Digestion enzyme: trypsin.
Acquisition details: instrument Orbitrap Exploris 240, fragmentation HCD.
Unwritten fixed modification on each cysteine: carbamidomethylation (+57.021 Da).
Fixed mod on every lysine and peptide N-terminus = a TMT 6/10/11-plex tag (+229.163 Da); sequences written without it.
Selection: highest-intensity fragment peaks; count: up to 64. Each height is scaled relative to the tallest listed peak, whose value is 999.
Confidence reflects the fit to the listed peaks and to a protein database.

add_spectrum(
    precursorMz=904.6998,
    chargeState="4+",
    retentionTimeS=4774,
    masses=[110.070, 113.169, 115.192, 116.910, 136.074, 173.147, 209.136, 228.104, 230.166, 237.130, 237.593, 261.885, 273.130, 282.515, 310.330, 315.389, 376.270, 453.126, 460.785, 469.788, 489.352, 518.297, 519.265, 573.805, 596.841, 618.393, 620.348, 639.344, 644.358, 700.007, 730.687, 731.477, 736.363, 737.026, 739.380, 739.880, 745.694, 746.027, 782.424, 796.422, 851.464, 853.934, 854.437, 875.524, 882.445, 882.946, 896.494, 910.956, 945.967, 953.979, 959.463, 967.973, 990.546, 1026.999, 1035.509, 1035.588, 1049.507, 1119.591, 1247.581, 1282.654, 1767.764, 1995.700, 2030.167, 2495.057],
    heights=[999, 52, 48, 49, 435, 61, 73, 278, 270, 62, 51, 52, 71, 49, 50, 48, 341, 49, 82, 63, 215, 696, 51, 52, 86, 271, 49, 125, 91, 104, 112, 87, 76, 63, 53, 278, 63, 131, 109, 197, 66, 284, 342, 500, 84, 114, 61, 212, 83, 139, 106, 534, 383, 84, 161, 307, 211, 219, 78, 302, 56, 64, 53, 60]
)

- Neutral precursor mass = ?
  Using (m/z − 1.00728) × 4, the mass is 3614.770 Da.

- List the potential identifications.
  WFKN[+0.9840]GQGSNLDGGNYHVYEN[+0.9840]GSLEIK
Conf.: 99%
Alternative assignments: none found

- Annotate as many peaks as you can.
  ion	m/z
Imm-H	110.070
Imm-Y	136.074
int(HV-28)	209.136
cleaved tag	230.166
int(HV)	237.130
y1	376.270
b3^2+	460.785
y2	489.352
b4^2+	518.297
y3	618.393
int(FKN[+0.9840])	620.348
b7^2+	639.344
y4	731.477
b9^2+	739.880
b16^3+	745.694
b16^3+ iso1	746.027
b10^2+	796.422
b11^2+	853.934
b11^2+ iso1	854.437
y6	875.524
b12^2+	882.445
b12^2+ iso1	882.946
b13^2+	910.956
b14-17^2+	959.463
b14^2+	967.973
y7	990.546
b4	1035.588
b15^2+	1049.507
y8	1119.591
y9	1282.654

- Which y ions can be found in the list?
  y1, y2, y3, y4, y6, y7, y8 and y9.

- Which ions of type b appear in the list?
  b3, b4, b7, b9, b10, b11, b12, b13, b14, b15 and b16.

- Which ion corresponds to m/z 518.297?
  The ion observed at m/z 518.297 is b4^2+. It represents the first 4 residues (WFKN), charge 2+.

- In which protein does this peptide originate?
  Neurofascin (Nfasc, Q810U3), residues 464 to 489.